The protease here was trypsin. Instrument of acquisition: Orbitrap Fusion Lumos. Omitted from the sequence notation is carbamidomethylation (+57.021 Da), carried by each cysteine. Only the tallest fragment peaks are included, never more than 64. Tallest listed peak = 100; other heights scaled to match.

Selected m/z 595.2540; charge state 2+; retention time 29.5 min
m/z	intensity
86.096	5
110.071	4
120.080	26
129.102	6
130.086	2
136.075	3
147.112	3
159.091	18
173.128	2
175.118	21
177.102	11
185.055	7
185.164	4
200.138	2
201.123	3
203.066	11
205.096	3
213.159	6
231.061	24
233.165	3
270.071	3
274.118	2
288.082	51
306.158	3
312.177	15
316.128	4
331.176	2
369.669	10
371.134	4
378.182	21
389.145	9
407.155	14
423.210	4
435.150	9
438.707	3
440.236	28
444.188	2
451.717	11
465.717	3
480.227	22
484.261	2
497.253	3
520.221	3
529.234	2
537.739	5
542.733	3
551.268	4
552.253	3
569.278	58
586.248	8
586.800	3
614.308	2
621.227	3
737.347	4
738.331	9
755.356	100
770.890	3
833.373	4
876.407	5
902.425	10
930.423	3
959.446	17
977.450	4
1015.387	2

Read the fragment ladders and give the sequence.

Since the precursor at m/z 595.2540 has charge 2+, its neutral mass is 1188.493 Da.

The y series goes from the C-terminus, and its starting value is water plus a proton (19.018):
y1 175.118: +156.100 = R
y2 312.177: +137.059 = H
y3 440.236: +128.059 = Q
y4 569.278: +129.042 = E
y5 755.356: +186.078 = W
y6 902.425: +147.069 = F
y7 959.446: +57.021 = G
From the final y ion to the full peptide (MH+): 230.05 = possibly D + D

b-ion ladder, read starting at the N-terminus, from a single proton (1.007):
b2 231.061: +230.054 = possibly D + D
b3 288.082: +57.021 = G
b4 435.150: +147.068 = F
b5 621.227: +186.077 = W
b? 1015.387: +394.160 = a gap (residues unknown)
Delta mass, final b ion to full peptide (MH+ minus water): 156.10 = R

These singly charged ions give only part of the sequence: <gap 230.054>GFWEQHR.

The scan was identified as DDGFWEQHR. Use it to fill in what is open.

DD weighs 230.054, for the gap of 230.054.
Calculated mass 1188.495 Da; observed 1188.493 Da.

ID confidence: 99%
Annotation:
755.356	y5
569.278	y4
288.082	b3
440.236	y3
120.080	imm F
231.061	b2
480.227	y7²⁺
378.182	y5²⁺
175.118	y1
159.091	imm W
959.446	y7
312.177	y2
407.155	a4
203.066	a2
451.717	y6²⁺
177.102	int. GF-CO
902.425	y6
369.669	y5-NH3²⁺
738.331	y5-NH3
435.150	b4
586.248	prec-H2O²⁺
537.739	y8²⁺
110.071	imm H
737.347	y5-H2O
316.128	int. WE
551.268	y4-H2O
423.210	y3-NH3
552.253	y4-NH3
621.227	b5
270.071	b3-H2O
205.096	int. GF
520.221	int. GFWE
444.188	int. WEQ
1015.387	b8